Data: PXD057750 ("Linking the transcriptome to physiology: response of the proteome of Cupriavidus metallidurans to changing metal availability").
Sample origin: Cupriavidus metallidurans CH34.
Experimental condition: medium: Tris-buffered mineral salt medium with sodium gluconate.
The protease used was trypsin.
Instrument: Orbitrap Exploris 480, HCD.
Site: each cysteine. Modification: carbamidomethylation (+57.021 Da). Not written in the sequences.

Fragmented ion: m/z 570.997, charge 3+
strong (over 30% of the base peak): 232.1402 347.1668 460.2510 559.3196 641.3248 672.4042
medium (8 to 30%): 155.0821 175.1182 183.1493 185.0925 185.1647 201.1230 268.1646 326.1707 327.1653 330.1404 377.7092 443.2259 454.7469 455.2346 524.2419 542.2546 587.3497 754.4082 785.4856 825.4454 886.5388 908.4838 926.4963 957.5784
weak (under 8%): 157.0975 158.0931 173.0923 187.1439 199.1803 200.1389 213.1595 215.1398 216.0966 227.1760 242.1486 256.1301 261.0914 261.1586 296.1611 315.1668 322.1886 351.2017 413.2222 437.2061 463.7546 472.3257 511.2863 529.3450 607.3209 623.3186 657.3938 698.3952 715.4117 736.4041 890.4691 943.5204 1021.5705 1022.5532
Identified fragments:
mz,ion
155.0821,int. AT-H2O
157.0975,a2
158.0931,y1-NH3
173.0923,int. AT
175.1182,y1
185.0925,b2
185.1647,int. VL-CO
187.1439,int. TL-CO
199.1803,int. LL-CO
213.1595,int. VL
215.1398,int. TL
216.0966,int. SQ
227.1760,int. LL
232.1402,y2
256.1301,b3
315.1668,int. SQV
327.1653,b4
330.1404,y3-NH3
347.1668,y3
443.2259,y4-NH3
460.2510,y4
524.2419,b6-H2O
542.2546,b6
559.3196,y5
623.3186,b7-H2O
641.3248,b7
672.4042,y6
736.4041,b8-H2O
754.4082,b8
785.4856,y7
825.4454,b9
886.5388,y8
908.4838,b10-H2O
926.4963,b10
957.5784,y9
1021.5705,b11-H2O
1022.5532,b11-NH3
Possible sequences: {"SPAASQVLATLLVLN(deam)GR": "99%"}
PTMs: deamidation on N15 | Calculated mass: 1709.9676 Da | Intensity explained: 77% | Cleavages seen: 14 of 16 | Source protein: Tetratricopeptide TPR_2 repeat protein (Rmet_0292, Q1LRP8) | Position in protein: 160-176 | Neutral mass: 1709.969 Da | Stretches of unproven order: S1-P2, S5-Q6